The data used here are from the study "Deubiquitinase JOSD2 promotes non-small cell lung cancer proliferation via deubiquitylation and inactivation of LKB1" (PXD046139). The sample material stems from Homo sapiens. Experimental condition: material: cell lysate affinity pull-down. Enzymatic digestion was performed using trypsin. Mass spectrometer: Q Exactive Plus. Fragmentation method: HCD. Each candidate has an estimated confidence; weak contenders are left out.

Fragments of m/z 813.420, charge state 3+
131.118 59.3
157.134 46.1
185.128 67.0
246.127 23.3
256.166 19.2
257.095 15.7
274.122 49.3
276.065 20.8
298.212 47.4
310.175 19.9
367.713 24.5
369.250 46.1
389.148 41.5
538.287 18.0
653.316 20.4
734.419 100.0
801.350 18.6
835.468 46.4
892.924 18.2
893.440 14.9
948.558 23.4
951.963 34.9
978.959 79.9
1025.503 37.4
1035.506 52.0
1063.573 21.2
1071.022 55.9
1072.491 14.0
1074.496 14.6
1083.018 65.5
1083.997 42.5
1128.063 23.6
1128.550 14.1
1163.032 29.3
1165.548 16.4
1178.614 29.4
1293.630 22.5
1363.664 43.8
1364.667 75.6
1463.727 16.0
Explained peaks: a2 at 157.134, b2 at 185.128, int(AIA) at 256.166, int(MAA) at 274.122, b3 at 298.212, y2 at 310.175, b4 at 369.250, y4 at 538.287, y5 at 653.316, y17^2 at 892.924, y19^2 at 978.959, y20^2 at 1035.506, y21^2 at 1071.022, y11 at 1165.548, y13 at 1363.664
Ranked matches:
1. LAIALGDAVNHPTPMAAAAN[Deamidated]EVYK | 90%
Elemental formula: C108H172N28O34S
Explained intensity: 42%
Cleavages seen: 10 of 23
Protein match: Cytokine-like nuclear factor N-PAC (GLYR1, Q49A26)
Precursor neutral mass: 2437.238 Da
Stretches of unproven order: L1-A2, G6-D7, A8-H11, P12-T13, P14-A19, E21-V22, Y23-K24